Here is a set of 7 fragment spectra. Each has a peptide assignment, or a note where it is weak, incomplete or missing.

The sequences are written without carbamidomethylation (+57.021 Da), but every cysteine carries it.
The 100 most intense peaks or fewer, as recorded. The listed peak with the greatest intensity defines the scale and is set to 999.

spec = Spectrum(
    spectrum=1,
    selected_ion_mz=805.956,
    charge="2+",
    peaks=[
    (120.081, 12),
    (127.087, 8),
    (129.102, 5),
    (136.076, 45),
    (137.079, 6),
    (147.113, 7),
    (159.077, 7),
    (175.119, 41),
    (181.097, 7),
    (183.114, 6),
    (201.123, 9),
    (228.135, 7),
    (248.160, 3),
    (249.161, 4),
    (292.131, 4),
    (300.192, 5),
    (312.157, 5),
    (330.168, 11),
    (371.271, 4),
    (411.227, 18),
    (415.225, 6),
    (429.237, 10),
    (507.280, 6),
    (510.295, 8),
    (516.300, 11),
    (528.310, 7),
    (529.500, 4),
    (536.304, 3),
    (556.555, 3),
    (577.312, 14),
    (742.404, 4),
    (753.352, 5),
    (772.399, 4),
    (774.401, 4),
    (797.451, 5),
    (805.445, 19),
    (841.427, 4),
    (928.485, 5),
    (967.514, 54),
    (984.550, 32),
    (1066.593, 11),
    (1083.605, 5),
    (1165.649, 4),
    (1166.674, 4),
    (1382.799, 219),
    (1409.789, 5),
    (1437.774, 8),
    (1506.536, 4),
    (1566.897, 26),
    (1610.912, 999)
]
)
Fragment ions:
y1 +R 175.119
y4 +PMI 516.300
y8 984.550
y9 +V 1083.605
y12 +TVV 1382.799
b3 +LDT 330.168
b4 +V 429.237
b5 +V 528.310
y8-NH3 967.514
y9-NH3 1066.593
y10-NH3 1165.649
b3-H2O 312.157
b4-H2O 411.227
b5-H2O 510.295
a2 201.123
precursor-NH3(2+) 797.451
precursor 1610.912
int TVV 300.192
ID: LDTVVVPTNRPMIR (prob. 0.90)
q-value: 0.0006

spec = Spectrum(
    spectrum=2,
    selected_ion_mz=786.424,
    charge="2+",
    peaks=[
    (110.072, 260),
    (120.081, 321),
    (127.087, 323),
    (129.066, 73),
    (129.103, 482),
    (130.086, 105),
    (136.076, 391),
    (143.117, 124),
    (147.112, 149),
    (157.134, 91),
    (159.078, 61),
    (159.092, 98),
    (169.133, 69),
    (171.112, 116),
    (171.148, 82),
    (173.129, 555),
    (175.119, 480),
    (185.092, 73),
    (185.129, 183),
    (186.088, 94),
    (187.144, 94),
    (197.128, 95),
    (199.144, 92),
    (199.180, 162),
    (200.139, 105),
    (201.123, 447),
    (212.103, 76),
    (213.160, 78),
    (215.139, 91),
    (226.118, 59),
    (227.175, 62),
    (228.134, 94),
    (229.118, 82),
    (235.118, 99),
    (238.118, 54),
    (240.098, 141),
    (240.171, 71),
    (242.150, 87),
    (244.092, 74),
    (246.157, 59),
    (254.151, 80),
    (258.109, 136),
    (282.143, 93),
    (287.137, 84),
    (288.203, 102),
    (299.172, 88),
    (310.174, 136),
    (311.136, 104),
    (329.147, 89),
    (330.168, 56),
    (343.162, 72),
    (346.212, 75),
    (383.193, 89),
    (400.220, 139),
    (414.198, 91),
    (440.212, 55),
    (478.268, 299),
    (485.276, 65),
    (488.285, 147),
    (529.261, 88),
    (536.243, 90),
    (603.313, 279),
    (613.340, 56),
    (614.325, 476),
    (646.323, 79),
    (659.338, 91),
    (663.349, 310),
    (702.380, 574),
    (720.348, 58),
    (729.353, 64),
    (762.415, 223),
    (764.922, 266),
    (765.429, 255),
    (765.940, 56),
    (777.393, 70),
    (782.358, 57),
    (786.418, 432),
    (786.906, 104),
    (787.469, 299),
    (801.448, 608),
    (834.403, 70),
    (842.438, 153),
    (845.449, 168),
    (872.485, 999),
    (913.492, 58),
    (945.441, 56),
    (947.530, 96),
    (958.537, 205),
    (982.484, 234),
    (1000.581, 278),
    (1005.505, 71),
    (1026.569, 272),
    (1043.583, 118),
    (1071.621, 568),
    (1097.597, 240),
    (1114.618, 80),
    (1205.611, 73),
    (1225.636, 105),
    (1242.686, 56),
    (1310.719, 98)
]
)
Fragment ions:
y1 +R 175.119
y2 +A 246.157
y4 +EI 488.285
y7 +YPP 845.449
y8 +L 958.537
b2 +[+42.0106]-QK 299.172
b2-NH3 282.143
imm(Y) 136.076
ID: [+42.0106]-QKVTDLYPPEIAR (prob. 0.60); or none of these (prob. 0.40)

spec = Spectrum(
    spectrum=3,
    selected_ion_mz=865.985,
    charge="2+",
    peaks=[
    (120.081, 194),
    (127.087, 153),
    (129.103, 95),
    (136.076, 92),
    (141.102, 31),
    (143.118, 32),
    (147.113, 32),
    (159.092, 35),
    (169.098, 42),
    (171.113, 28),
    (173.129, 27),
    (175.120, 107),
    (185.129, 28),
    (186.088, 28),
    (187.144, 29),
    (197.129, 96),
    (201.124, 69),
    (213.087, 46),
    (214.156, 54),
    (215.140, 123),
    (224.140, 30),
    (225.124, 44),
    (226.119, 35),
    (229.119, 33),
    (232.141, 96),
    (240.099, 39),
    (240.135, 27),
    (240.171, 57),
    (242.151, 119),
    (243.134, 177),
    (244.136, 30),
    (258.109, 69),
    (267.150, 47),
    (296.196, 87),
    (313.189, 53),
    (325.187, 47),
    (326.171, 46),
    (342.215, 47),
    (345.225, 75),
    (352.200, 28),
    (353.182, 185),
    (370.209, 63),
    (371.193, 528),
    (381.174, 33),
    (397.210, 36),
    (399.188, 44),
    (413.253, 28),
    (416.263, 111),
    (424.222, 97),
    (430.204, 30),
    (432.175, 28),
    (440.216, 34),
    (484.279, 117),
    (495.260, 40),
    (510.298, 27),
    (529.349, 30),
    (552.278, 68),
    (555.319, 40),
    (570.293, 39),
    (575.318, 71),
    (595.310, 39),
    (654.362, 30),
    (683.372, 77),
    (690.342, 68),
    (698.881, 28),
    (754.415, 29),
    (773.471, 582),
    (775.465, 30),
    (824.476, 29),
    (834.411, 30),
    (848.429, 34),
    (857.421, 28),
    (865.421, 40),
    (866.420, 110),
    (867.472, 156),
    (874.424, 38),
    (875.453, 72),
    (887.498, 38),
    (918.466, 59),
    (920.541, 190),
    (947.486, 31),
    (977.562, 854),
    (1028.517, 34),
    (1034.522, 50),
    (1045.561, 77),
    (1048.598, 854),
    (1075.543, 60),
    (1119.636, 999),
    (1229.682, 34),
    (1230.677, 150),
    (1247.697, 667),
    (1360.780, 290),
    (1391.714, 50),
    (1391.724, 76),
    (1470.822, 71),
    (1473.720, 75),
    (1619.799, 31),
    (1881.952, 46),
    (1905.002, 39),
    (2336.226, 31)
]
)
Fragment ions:
y1 +R 175.120
y2 +G 232.141
y3 +L 345.225
y4 +A 416.263
y5 +L 529.349
y7 +PF 773.471
y8 +F 920.541
y9 +G 977.562
y10 +A 1048.598
y11 +A 1119.636
y12 +Q 1247.697
y13 +L 1360.780
b2 +LE 243.134
b3 +Q 371.193
b4 +L 484.279
b6 +QA 683.372
b7 +A 754.415
y12-NH3 1230.677
b2-H2O 225.124
b3-H2O 353.182
b5-NH3 595.310
a2 215.140
int LG-CO 143.118
int LG 171.113
int LA 185.129
int QL-CO 214.156
int EQ-H2O 240.099
int QL 242.151
int EQ 258.109
int LQA 313.189
int QLQ 370.209
imm(F) 120.081
b2 M+1 244.136
ID: LEQLQAAGFPFLALGR (prob. 0.99)
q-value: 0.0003

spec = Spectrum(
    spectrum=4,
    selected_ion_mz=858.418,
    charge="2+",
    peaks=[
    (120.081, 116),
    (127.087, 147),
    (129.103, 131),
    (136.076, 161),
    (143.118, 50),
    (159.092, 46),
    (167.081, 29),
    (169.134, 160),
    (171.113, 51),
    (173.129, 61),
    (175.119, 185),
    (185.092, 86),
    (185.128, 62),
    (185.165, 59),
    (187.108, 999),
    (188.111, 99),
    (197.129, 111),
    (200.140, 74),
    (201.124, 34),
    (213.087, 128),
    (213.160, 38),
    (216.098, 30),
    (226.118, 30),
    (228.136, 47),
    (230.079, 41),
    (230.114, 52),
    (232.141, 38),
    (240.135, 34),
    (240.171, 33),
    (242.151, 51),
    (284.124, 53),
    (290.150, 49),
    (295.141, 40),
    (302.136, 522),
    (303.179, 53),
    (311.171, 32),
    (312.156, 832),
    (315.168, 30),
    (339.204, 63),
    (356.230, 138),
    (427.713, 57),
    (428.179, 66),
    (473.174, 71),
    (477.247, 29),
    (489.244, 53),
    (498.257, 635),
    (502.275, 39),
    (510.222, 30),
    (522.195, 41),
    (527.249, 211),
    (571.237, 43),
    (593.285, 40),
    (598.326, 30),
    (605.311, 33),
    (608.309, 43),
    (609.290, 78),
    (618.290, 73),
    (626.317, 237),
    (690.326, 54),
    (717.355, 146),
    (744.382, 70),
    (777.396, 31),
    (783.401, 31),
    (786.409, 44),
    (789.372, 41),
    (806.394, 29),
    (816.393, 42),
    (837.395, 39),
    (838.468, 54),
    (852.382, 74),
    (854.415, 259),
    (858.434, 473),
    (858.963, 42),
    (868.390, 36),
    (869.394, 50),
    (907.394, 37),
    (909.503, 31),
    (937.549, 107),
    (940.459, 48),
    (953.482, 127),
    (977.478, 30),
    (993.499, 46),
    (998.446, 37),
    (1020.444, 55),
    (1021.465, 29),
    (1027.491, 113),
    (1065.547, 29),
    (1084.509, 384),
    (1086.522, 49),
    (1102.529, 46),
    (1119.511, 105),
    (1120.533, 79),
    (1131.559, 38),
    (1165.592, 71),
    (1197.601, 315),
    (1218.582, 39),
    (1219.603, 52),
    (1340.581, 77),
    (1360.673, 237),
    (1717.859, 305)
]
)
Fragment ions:
y2 +PA 187.108
y3 +D 302.136
y5 +PV 498.257
b2 +VL 213.160
b6 690.326
b9 +SEN 1020.444
b10 +V 1119.511
b11 +V 1218.582
y3-H2O 284.124
a2 185.165
int PVD 312.156
int PSEN 428.179
int PSENV 527.249
int PSENVV 626.317
imm(Y) 136.076
y2 M+1 188.111
ID: VLGCYPSENVVPVDPA (prob. 0.99)
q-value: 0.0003

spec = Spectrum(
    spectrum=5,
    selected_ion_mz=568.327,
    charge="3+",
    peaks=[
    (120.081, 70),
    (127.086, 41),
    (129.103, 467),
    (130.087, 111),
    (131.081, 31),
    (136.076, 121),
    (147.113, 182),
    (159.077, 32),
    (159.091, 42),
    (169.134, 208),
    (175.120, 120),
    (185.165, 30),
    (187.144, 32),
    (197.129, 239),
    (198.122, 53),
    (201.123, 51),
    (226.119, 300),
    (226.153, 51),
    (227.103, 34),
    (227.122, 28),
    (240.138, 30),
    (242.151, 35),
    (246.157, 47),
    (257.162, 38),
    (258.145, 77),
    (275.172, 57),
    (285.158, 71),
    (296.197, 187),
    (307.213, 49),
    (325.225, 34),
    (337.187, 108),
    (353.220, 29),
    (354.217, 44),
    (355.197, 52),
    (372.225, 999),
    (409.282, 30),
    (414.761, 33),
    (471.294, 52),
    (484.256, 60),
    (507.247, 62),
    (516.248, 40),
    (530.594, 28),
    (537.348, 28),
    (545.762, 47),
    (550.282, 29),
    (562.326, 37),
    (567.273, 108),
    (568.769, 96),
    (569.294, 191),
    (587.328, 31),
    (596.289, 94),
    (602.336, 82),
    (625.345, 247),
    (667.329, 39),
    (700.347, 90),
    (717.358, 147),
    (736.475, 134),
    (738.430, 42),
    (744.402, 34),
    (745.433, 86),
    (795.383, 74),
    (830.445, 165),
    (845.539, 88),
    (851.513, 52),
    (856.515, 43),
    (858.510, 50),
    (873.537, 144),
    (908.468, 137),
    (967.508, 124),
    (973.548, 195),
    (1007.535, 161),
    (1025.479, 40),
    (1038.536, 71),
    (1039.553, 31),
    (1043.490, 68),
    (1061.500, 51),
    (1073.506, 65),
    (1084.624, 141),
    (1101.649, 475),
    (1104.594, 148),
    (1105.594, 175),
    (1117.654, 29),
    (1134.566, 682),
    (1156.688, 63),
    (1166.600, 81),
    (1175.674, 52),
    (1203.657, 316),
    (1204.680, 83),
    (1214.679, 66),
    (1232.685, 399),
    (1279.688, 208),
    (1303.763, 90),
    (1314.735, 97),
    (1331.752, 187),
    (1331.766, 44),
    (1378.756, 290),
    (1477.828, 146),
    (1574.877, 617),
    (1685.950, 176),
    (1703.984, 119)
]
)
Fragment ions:
y1 +K 147.113
y2 +Q 275.172
y3 +P 372.225
y4 +V 471.294
y5 +M 602.336
y6 +D 717.358
y7 +L 830.445
y8 +H 967.508
y8(2+) 484.256
y9 +A 1038.536
y10 +Q 1166.600
y11 +L 1279.688
y12 +V 1378.756
y13 +V 1477.828
y14 +P 1574.877
b2 +KP 226.153
b3 +V 325.225
b7 736.475
b8 +H 873.537
b10 +LD 1101.649
b11 +M 1232.685
b12 +V 1331.752
y1-H2O 129.103
y1-NH3 130.087
y2-H2O 257.162
y2-NH3 258.145
y3-H2O 354.217
y3-NH3 355.197
b3-H2O 307.213
b8-NH3 856.515
b10-NH3 1084.624
b11-H2O 1214.679
b12-NH3 1314.735
a8 845.539
a12 1303.763
precursor-H2O(3+) 562.326
int PV-CO 169.134
int PV 197.129
int PQ-CO 198.122
int PQ 226.119
int LQ 242.151
int PVV 296.197
int PVVL 409.282
int PQ M+1 227.122
ID: KPVVLQAHLDMVPQK (prob. 0.99)
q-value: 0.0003

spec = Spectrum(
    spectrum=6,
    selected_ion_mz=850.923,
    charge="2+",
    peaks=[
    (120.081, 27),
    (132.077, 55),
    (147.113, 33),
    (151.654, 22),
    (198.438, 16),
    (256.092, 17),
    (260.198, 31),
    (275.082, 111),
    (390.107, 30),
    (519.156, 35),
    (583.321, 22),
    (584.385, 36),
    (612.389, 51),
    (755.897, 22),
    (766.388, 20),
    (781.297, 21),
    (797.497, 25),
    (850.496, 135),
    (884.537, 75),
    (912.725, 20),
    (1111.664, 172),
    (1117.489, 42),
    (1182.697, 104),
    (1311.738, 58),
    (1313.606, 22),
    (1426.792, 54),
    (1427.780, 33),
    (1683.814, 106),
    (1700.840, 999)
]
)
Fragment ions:
y1 +K 147.113
y2 +L 260.198
y5 +PVQ 584.385
y7 +GR 797.497
y8 +S 884.537
y11 +GGL 1111.664
y12 +A 1182.697
y13 +E 1311.738
y14 +D 1426.792
b2 +NC 275.082
b3 +D 390.107
b4 +E 519.156
b11 1117.489
b13 +PV 1313.606
precursor 1700.840
ID: NCDEAGGLSGRPVQLK (prob. 0.99)
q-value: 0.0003

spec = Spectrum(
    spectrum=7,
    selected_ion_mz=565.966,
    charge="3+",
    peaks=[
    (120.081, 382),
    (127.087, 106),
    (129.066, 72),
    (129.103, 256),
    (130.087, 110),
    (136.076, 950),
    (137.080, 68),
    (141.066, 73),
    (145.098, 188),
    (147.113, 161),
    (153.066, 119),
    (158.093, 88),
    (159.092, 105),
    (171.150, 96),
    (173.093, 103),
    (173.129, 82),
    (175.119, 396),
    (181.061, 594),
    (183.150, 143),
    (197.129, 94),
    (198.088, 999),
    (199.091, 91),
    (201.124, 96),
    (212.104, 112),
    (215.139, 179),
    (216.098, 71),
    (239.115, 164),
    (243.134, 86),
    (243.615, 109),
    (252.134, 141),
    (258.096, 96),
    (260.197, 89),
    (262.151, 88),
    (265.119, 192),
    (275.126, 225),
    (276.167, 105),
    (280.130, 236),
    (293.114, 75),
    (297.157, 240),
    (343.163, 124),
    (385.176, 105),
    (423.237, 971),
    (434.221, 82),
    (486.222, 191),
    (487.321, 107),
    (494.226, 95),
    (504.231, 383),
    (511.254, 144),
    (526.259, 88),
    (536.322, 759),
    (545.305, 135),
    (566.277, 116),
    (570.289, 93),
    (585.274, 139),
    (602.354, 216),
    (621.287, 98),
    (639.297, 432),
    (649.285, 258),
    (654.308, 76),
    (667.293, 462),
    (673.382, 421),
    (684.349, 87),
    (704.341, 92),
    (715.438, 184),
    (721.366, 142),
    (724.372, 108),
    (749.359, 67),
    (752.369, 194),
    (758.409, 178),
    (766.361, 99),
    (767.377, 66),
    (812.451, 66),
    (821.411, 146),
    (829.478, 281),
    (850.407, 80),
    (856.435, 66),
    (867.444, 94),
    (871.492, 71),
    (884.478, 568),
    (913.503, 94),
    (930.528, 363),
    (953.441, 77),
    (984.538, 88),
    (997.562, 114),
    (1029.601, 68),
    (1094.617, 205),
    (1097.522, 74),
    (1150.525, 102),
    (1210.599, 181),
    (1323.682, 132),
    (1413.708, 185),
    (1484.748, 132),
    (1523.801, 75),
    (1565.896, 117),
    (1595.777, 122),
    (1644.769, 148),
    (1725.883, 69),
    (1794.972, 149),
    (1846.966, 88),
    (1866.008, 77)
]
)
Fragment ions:
y1 +R 175.119
y2 +S 262.151
y5 +HGE 585.274
y6 +V 684.349
y7 +H 821.411
y9 +FE 1097.522
y10 +L 1210.599
y11 +L 1323.682
y13 +SL 1523.801
b2 +AT 173.093
y1-NH3 158.093
y4-NH3(2+) 216.098
a2 145.098
imm(F) 120.081
ID: ATSLLLFEHVHGESR (prob. 0.90)
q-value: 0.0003

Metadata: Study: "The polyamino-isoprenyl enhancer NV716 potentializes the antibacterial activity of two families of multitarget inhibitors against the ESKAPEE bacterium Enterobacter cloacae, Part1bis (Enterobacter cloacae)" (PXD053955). Sampled organism(s): Enterobacter cloacae. The protease here was trypsin. Spectra from Q Exactive Plus. These are deconvoluted peaks, so an ion of higher charge, the precursor included, can appear at its 1+ m/z.